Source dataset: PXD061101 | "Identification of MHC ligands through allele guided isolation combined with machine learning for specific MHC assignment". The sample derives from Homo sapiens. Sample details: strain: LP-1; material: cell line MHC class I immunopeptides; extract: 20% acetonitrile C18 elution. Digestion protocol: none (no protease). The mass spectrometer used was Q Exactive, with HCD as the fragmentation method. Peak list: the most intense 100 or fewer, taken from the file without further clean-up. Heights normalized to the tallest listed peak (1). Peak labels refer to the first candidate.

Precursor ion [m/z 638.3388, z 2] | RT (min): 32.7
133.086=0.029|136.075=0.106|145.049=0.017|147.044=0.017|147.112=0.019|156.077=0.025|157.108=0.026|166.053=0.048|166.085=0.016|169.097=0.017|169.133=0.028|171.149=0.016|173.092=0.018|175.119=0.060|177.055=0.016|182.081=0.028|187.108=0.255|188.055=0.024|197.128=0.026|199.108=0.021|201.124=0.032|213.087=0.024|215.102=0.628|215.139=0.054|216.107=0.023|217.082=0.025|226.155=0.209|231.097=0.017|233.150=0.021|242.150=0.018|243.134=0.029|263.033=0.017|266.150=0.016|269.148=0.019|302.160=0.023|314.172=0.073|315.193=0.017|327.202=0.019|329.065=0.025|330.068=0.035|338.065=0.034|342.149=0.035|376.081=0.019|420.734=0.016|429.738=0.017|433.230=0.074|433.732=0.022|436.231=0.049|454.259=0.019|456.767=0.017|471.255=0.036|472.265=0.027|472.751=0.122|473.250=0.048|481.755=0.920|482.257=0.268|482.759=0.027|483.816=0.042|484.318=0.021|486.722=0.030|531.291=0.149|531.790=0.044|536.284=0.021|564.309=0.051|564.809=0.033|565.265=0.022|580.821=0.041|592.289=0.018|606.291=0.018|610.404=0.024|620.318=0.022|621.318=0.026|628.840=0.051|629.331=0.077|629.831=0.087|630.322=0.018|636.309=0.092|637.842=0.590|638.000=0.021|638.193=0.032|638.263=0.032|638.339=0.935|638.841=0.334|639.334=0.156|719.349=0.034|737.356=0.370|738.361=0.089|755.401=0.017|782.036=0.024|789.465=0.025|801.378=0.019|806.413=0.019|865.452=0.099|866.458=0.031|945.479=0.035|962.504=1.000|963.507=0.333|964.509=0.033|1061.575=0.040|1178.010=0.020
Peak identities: 175.119 y(1) +R, 436.231 y(3) +NF, 636.309 y(5) +AE, 737.356 y(6) +T, 865.452 y(7) +K, 433.230 y(7)^2, 962.504 y(8) +P, 481.755 y(8)^2, 1061.575 y(9) +V, 531.291 y(9)^2, 580.821 y(10)^2 +V, 215.102 b(2) +DV, 314.172 b(3) +V, 157.108 y(1)-18, 719.349 y(6)-18, 945.479 y(8)-17, 472.751 y(8)-18^2, 187.108 a(2), 629.331 prec-18^2, 629.831 prec-17^2, 638.339 prec^2, 169.133 VP-28 internal, 173.092 TA internal, 197.128 VP internal, 226.155 PK internal, 327.202 PKT internal, 216.107 b(2) iso1, 433.732 y(7)^2 iso1, 473.250 y(8)-18^2 iso1, 482.257 y(8)^2 iso1, 482.759 y(8)^2 iso2, 531.790 y(9)^2 iso1, 638.841 prec^2 iso1, 738.361 y(6) iso1, 866.458 y(7) iso1, 963.507 y(8) iso1, 964.509 y(8) iso2
First choice: DVVPKTAENFR
Reliability: firm, 99%
Theoretical neutral mass: 1274.6619 Da | Precursor mass error: +0.9 ppm | Matched intensity: 74% | Bond coverage: 8 of 10 | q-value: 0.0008 | Order taken from the database: A7-E8, N9-F10